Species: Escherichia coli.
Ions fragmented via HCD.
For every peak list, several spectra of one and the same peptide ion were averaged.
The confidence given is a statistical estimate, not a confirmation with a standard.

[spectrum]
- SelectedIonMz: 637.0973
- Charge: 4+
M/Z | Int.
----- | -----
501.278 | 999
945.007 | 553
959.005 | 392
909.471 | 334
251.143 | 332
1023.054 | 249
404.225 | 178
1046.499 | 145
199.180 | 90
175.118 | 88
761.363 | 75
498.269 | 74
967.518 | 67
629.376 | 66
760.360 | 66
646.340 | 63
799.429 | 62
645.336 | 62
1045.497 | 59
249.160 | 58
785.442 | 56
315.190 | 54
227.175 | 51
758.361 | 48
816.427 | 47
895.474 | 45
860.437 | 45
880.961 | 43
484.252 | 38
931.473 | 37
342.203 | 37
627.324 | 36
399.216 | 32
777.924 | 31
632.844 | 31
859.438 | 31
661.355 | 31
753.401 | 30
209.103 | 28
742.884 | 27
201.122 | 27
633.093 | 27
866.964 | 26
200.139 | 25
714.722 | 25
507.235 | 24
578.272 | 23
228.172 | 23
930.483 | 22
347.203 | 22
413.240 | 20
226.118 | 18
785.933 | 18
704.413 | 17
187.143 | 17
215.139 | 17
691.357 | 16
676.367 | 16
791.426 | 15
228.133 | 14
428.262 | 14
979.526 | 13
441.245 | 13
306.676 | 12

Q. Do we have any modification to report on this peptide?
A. No, none.

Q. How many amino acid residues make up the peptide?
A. Length: 22 residues.

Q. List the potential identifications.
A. SALRLYTSSWRYLYGVKPGATR
How sure: 99%

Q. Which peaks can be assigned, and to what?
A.
501.278	y5
959.005	b16++
909.471	b15++
251.143	y5++
1023.054	b17++
404.225	y4
175.118	y1
629.376	y6
799.429	b13++
315.190	y6++
880.961	b14++
484.252	y5-NH3
632.844	precursor-NH3++++
661.355	b11++
742.884	b12++
633.093	precursor-NH3++++ 13C
714.722	b18+++
228.172	int VK
347.203	y3
226.118	int PGA
704.413	b6
428.262	b4
979.526	b9
306.676	y6-NH3++

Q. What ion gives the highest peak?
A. That's y5 at m/z 501.278, in other words the last 5 residues (PGATR), charge 1+.

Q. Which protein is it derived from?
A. RNA chaperone ProQ (proQ, P45577), residues 59 to 80.

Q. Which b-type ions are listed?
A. b4, b6, b9, b11, b12, b13, b14, b15, b16, b17 and b18.

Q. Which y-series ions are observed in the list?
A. y1, y3, y4, y5 and y6.